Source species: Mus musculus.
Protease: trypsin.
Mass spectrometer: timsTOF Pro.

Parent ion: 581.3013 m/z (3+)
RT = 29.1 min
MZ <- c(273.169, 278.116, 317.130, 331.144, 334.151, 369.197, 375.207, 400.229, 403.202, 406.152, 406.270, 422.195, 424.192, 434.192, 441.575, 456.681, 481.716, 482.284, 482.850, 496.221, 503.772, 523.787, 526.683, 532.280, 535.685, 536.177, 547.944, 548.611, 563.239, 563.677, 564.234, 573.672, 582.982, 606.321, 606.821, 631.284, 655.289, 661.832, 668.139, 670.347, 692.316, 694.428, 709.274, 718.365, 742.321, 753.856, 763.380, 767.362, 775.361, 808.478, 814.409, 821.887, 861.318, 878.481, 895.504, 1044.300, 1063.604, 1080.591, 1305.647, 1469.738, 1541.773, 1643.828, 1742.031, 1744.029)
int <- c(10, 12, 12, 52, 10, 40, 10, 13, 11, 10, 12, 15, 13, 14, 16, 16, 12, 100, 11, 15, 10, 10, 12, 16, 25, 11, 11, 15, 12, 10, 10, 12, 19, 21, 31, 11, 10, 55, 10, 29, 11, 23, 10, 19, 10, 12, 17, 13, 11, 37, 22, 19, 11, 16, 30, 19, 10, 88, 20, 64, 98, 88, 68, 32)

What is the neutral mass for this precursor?
That works out to 1740.882 Da: (m/z − 1.00728) × 3.

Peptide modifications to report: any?
No.

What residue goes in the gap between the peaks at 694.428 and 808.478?
A residue mass of 114.043, that of asparagine (N), matches the observed gap of 114.050.

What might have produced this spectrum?
VTAMQMGQSNLVLGHR
Confidence: 0.99

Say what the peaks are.
369.197 y3
482.284 y4
694.428 y6
808.478 y7
895.504 y8
1080.591 y10
606.321 y11++
670.347 y12++
1541.773 y14
403.202 b4
878.481 y8-NH3
503.772 y9-NH3++
532.280 y10-NH3++
661.832 y12-NH3++
375.207 a4
317.130 QMG internal
331.144 AMQ internal
606.821 y11++ M+1

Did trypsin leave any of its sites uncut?
No missed sites.

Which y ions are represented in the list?
y3, y4, y6, y7, y8, y10, y11, y12 and y14.